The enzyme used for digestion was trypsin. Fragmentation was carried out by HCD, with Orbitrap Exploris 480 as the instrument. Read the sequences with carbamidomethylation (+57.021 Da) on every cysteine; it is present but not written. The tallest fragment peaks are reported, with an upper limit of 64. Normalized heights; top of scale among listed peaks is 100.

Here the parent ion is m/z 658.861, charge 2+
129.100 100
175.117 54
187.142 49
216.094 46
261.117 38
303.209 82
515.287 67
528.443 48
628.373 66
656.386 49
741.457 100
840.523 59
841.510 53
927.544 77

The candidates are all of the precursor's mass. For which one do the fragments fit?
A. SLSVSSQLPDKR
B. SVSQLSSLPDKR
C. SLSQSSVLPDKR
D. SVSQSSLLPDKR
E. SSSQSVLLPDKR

Option E, SSSQSVLLPDKR. Matches among the b and y ions: 4 for A, 4 for B, 4 for C, 5 for D and 7 for E.

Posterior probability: 99%
Peak labels: 175.117 -> y1, 216.094 -> internal-SQ, 303.209 -> y2, 515.287 -> y4, 628.373 -> y5, 741.457 -> y6, 840.523 -> y7, 927.544 -> y8